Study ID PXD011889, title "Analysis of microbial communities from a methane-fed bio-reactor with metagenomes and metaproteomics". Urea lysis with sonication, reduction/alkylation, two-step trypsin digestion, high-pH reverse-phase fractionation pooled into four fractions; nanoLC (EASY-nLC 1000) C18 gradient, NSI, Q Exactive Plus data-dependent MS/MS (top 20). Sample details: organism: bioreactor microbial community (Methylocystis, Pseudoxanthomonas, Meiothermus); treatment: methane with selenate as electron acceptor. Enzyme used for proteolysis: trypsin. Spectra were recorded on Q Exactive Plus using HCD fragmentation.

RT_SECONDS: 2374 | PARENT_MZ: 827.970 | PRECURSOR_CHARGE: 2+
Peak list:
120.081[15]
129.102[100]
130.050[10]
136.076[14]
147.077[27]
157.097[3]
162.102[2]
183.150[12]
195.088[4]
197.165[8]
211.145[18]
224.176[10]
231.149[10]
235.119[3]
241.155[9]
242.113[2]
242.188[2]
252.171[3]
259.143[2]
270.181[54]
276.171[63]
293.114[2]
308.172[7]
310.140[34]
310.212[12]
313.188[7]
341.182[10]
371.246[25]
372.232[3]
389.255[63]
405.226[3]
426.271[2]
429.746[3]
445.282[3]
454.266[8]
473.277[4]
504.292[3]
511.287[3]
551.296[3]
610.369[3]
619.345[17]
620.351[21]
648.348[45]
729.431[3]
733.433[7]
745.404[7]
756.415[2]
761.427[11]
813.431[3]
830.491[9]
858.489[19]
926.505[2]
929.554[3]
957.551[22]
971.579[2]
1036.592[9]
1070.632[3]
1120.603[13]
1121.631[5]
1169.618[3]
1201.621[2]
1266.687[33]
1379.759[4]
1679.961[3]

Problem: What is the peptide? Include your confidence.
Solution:
  FKLPSGVIGHPIVYQ (99%)

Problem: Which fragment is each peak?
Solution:
| m/z | ion |
|---|---|
| 120.08 | immonium F |
| 129.10 | int. GV-CO |
| 130.05 | y1-NH3 |
| 136.08 | immonium Y |
| 147.08 | y1 |
| 157.10 | int. GV |
| 183.15 | int. LP-CO |
| 195.09 | int. GH |
| 211.15 | int. LP |
| 235.12 | int. HP |
| 242.11 | int. PSG |
| 242.19 | int. KL |
| 259.14 | b2-NH3 |
| 270.18 | int. GVI |
| 276.17 | b2 |
| 293.11 | y2-NH3 |
| 308.17 | int. IGH |
| 310.14 | y2 |
| 310.21 | int. PIV |
| 341.18 | int. PSGV |
| 371.25 | b3-H2O |
| 372.23 | b3-NH3 |
| 389.26 | b3 |
| 405.23 | int. IGHP |
| 426.27 | int. KLPS |
| 454.27 | int. PSGVI |
| 473.28 | int. PIVY |
| 511.29 | int. PSGVIG |
| 619.35 | y5 |
| 729.43 | b7 |
| 756.42 | y6 |
| 813.43 | y7 |
| 926.51 | y8 |
| 1036.59 | b10 |
| 1169.62 | y11 |
| 1266.69 | y12 |
| 1379.76 | y13 |